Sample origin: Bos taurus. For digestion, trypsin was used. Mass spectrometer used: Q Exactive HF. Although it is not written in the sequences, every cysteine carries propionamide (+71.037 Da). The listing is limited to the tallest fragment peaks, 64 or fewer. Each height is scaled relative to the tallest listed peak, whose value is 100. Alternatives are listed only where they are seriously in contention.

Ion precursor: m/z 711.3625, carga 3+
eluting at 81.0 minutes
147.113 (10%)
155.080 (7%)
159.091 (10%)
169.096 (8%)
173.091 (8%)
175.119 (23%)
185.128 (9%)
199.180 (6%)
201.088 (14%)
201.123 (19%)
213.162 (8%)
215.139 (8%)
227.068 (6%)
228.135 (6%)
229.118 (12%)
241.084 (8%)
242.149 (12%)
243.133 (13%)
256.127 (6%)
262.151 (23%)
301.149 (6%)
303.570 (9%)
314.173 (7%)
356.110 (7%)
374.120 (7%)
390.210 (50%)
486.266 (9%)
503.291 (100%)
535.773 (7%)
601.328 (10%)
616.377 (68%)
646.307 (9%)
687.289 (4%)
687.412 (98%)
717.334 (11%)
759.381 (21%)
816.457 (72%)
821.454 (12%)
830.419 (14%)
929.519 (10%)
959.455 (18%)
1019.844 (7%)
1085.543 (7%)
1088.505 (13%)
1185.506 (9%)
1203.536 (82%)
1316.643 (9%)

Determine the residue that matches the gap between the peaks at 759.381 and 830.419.
The distance between the peaks is 71.038, which fits the residue mass of alanine (A), 71.037.

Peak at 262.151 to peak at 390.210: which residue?
gap=128.059; residue=glutamine (Q); residue mass=128.059

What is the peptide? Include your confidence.
IN[Deamidated]SVSSGLAEEDLEAILQSR
Assignment confidence: strong, 95%

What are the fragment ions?
internal AE-CO (173.091), y1 (175.119), internal LA (185.128), internal AE (201.088), a2 (201.123), internal LE-CO (215.139), b2 (229.118), internal LQ (242.149), internal LE (243.133), y2 (262.151), internal LAE (314.173), internal EED-H2O (356.110), internal EED (374.120), y3 (390.210), y4-NH3 (486.266), y4 (503.291), y5 (616.377), b7 (646.307), y6 (687.412), b8 (759.381), y7 (816.457), b9 (830.419), b10 (959.455), b11 (1088.505), b12-H2O (1185.506), b12 (1203.536), b13 (1316.643)

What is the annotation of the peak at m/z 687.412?
It is y6 at m/z 687.412: the last 6 residues (AILQSR), charge 1+.

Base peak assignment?
Ion: y4. m/z: 503.291. Corresponds to the last 4 residues (LQSR), charge 1+.

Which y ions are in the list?
y1, y2, y3, y4, y5, y6 and y7.

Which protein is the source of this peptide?
Citramalyl-CoA lyase, mitochondrial (CLYBL, A6QL68), residues 109 to 128 (not unique: other genes encoding it, 1).